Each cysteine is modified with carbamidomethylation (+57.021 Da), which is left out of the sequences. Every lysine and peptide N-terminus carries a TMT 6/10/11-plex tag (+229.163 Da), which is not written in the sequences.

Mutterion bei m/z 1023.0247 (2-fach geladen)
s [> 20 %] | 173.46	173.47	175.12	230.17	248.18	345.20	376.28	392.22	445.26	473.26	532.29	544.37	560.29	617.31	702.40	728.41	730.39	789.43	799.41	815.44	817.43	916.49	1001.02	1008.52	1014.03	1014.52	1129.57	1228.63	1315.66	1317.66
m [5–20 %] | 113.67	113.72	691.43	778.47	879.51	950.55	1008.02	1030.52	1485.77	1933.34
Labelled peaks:
  175.12 y1 +R
  532.29 y5
  728.41 y7 +PV
  815.44 y8 +S
  916.49 y9 +T
  1030.52 y10 +N
  1228.63 y12 +PT
  1315.66 y13 +S
  1485.77 y15 +GL
  345.20 b1 +D
  473.26 b2 +Q
  560.29 b3 +S
  617.31 b4 +G
  730.39 b5 +L
  817.43 b6 +S
  1129.57 b9 +PTN
  1317.66 b11 +TS
  799.41 b6-H2O
  445.26 a2
  702.40 a5
  789.43 a6
  1014.03 precursor-H2O++
  1014.52 precursor-NH3++
  230.17 whole tag
Top hit: DQSGLSPTNTSPVTAQGR
Match confidence: confident, 99%
Error: -1.9 ppm | Explained intensity: 71% | Bonds covered: 12 of 17 | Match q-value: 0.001 | From protein: Acetyltransferase-like protein (CTHT_0045110, G0S9A3) | Location: 498-515 | Species: Chaetomium thermophilum | Measured neutral mass: 2044.035 Da | Order not shown by the fragments: P7-T8, P12-V13, T14-G17

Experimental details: The material is from Thermochaetoides thermophila. Experimental condition: strain: CGMCC 3.17990; material: mycelium; medium: CCM medium; time: 3 days growth; temperature: 30, 50 and 55 °C mixed in one TMT set; fraction: 2. Proteins were cut into peptides with trypsin. The mass spectrometer used was Q Exactive Plus, with HCD as the fragmentation method.